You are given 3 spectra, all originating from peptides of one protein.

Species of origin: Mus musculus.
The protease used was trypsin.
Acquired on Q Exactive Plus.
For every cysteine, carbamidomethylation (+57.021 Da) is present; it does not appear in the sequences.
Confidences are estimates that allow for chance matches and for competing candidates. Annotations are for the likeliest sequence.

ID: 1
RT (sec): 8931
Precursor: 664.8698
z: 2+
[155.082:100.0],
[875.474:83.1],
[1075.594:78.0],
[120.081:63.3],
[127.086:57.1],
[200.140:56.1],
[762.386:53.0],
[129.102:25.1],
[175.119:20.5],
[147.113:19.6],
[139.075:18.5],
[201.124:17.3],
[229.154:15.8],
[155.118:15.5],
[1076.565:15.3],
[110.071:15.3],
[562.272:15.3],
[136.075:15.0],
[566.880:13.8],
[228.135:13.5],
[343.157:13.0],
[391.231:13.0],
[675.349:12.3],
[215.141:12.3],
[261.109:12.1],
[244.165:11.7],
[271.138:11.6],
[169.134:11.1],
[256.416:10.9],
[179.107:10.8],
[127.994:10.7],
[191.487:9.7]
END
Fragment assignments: 127.086 a2 | 155.082 b2 | 175.119 y1 | 201.124 SL internal | 562.272 y4 | 675.349 y5 | 762.386 y6 | 875.474 y7 | 1075.594 y9
Peptide: GPVSLLSLWSNR
Certainty: firm
Other possibilities: nothing close

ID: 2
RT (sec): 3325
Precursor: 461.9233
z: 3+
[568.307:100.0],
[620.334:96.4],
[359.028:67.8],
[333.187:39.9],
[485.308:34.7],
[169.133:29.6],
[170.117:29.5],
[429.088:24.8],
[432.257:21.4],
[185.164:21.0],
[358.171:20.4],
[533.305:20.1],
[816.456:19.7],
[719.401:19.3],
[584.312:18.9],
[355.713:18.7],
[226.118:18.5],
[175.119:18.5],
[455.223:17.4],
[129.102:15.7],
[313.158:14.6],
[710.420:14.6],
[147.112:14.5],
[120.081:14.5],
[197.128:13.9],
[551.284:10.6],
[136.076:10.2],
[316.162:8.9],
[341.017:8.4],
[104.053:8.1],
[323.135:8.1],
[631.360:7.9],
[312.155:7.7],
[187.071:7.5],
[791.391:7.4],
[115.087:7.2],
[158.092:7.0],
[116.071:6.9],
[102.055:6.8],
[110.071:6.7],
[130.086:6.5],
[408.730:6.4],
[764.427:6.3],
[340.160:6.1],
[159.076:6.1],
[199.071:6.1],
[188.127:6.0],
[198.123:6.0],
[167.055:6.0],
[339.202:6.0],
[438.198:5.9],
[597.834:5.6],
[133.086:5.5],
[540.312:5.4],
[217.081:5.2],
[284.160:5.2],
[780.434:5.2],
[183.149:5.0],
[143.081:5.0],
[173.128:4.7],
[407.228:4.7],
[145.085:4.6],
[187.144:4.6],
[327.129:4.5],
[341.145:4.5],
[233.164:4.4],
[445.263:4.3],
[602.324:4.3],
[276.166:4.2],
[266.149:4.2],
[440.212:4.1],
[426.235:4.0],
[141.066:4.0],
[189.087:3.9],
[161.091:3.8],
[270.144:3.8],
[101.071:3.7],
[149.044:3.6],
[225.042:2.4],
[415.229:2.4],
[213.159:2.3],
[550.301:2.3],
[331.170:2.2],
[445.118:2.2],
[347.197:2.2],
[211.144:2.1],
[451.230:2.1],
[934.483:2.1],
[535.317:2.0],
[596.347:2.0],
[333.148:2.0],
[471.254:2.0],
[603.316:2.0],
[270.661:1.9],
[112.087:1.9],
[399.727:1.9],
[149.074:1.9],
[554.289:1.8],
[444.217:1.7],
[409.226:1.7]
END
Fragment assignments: 112.087 imm(R-NH3) | 141.066 GT-H2O internal | 158.092 y1-NH3 | 159.076 GT internal | 161.091 ST-CO internal | 169.133 PV-CO internal | 175.119 y1 | 183.149 PL-CO internal | 189.087 ST internal | 197.128 PV internal | 211.144 PL internal | 226.118 b2-NH3 | 266.149 PVS-H2O internal | 276.166 y2 | 284.160 PVS internal | 316.162 y3-NH3 | 327.129 NDP internal | 333.187 y3 | 340.160 b3-H2O | 341.145 b3-NH3 | 358.171 b3 | 399.727 y8-H2O^2 | 408.730 y8^2 | 415.229 y4-NH3 | 426.235 b8^2 | 432.257 y4 | 438.198 b4-NH3 | 440.212 NDPL internal | 455.223 b4 | 533.305 y5 | 540.312 a5 | 550.301 b5-H2O | 551.284 b5-NH3 | 568.307 b5 | 602.324 y6-H2O | 620.334 y6 | 719.401 y7 | 764.427 b7 | 816.456 y8
Peptide: KNDPLPVSTVGTR
Certainty: firm
Other possibilities: nothing close

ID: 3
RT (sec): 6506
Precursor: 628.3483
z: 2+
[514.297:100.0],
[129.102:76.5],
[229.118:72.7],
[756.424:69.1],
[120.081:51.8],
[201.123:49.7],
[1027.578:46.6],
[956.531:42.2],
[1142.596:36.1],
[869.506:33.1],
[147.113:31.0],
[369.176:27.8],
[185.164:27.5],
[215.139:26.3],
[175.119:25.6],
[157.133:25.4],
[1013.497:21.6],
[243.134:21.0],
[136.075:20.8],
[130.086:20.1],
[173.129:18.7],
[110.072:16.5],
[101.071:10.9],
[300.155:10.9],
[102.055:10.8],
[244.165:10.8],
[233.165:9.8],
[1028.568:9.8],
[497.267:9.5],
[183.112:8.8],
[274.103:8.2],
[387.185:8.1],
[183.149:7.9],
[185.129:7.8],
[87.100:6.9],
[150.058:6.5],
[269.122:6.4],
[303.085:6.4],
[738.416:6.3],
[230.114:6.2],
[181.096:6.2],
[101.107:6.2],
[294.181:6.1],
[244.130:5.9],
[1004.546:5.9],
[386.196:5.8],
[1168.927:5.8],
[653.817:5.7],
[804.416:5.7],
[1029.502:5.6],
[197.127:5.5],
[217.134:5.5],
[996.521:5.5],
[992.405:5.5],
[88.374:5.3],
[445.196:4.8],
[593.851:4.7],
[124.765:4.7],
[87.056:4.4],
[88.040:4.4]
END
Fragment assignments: 88.040 imm(D) | 102.055 imm(E) | 175.119 y1 | 201.123 a2 | 215.139 LE-CO internal | 229.118 b2 | 243.134 LE internal | 274.103 DAS internal | 300.155 b3 | 369.176 b4-H2O | 387.185 b4 | 497.267 y4-NH3 | 514.297 y4 | 738.416 y6-H2O | 756.424 y6 | 869.506 y7 | 956.531 y8 | 1027.578 y9 | 1142.596 y10
Peptide: IDASLEIPLER
Certainty: firm
Other possibilities: nothing close

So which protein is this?
Integrator complex subunit 13 (IntS13, Q8QZV7).

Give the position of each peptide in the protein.
IDASLEIPLER (437-447), KNDPLPVSTVGTR (507-519), GPVSLLSLWSNR (649-660).

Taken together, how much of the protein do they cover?
36 of 732 residues; coverage 5%.